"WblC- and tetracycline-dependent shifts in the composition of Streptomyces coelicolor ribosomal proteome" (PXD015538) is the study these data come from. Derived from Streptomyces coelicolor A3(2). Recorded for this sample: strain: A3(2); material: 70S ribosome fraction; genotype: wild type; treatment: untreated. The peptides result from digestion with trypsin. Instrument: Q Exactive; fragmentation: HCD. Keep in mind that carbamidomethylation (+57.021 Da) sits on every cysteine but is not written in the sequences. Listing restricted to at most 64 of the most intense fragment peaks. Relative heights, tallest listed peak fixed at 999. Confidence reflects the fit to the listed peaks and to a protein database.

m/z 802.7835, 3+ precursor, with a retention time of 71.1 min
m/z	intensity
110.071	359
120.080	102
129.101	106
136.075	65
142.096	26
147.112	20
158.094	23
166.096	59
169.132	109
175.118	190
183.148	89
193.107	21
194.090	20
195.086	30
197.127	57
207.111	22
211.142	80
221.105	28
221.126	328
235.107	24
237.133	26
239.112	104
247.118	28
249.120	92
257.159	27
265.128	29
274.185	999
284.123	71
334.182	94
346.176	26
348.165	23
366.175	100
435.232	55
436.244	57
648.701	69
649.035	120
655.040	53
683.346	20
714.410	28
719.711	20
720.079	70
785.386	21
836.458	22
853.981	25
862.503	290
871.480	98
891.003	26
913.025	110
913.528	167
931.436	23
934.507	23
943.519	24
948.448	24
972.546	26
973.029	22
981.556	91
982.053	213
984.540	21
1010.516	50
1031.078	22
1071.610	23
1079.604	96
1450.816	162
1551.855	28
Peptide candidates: {"TFPVHTPIVEKIELVTRGDVR": "90%"}
PTMs: none | Molecular formula: C109H180N30O31 | Theoretical neutral mass: 2405.3431 Da | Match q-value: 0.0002 | Precursor neutral mass: 2405.329 Da | Residues the ladder does not order: T1-F2, P7-D19
Fragment annotation:
m/z 274.19: y2
m/z 110.07: immonium H
m/z 221.13: a2
m/z 862.50: y15 2+
m/z 175.12: y1
m/z 913.53: y16 2+ iso1
m/z 913.03: y16 2+
m/z 169.13: internal PV-CO
m/z 239.11: internal HT
m/z 120.08: immonium F
m/z 1079.60: y19 2+
m/z 334.18: internal PVH
m/z 249.12: b2
m/z 981.56: y17 2+
m/z 183.15: internal PI-CO
m/z 211.14: internal PI
m/z 720.08: y19 3+
m/z 197.13: internal PV
m/z 435.23: internal PVHT
m/z 257.16: y2-NH3
m/z 346.18: b3
m/z 972.55: b17-NH3 2+
m/z 237.13: internal VH
m/z 853.98: y15-NH3 2+
m/z 158.09: y1-NH3
m/z 1031.08: y18 2+
m/z 973.03: y17-NH3 2+
m/z 683.35: b6